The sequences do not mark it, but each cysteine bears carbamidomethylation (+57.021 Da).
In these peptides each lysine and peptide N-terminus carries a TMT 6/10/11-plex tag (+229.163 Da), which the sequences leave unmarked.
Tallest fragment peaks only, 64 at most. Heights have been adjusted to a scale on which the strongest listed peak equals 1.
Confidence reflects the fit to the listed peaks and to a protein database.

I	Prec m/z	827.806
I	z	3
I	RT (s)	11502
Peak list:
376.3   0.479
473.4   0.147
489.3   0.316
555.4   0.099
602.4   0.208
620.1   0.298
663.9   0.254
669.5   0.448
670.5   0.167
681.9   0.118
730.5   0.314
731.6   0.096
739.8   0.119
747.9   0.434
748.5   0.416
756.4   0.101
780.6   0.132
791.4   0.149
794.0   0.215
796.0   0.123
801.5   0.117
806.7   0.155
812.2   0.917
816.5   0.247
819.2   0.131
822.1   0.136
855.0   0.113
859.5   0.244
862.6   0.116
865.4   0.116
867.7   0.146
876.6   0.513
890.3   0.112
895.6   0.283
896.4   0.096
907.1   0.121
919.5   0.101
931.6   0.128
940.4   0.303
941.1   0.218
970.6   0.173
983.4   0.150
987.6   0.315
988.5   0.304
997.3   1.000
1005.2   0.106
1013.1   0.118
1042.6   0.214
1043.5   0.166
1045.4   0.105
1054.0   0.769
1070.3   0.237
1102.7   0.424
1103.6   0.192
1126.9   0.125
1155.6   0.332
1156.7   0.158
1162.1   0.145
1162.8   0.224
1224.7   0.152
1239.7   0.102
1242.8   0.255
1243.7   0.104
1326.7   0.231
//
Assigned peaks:
ion	m/z
y_1	376.3
y_2	489.3
y_3	602.4
y_4	730.5
y_5	859.5
y_6	987.6
y_7	1102.7
y_8	1239.7
y_9	1326.7
y_9^2	663.9
y_11^2	794.0
y_13^2	907.1
y_16^2	1070.3
b_3	555.4
b_4	669.5
b_6	895.6
b_7	1042.6
b_8	1155.6
b_9	1242.8
b_11^2	747.9
b_12^2	812.2
b_13^2	876.6
b_14^2	940.4
b_15^2	997.3
b_16^2	1054.0
y_6-NH3	970.6
b_9-H2O	1224.7
b_14-H2O^2	931.6
parent-H2O^3	822.1
b_4 M+1	670.5
y_4 M+1	731.6
b_6 M+1	896.4
b_7 M+1	1043.5
y_7 M+1	1103.6
b_8 M+1	1156.7
b_9 M+1	1243.7
Interpretation: IVLNPEFLSHDQEQLIK 0.99
PTMs: only the fixed ones
Matched intensity: 70%
Source protein: medium-chain acyl-CoA ligase (Acsm1, A0A0G2K125)
Protein's organism: Rattus norvegicus
Cleavage: one end was not made by the enzyme
Order taken from the database: V2-L3, P5-E6

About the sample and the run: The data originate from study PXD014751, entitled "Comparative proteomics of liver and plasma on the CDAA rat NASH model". The biological material was derived from Rattus norvegicus. The sample: strain: Han Wistar (RjHan:WI); time: 12 weeks on diet; diet: CDAA and CSAA animals mixed in one TMT plex. The digestion used trypsin. Tandem mass spectra were obtained on Orbitrap Fusion Lumos by means of CID fragmentation. Fragment m/z values are accurate only to about 0.5.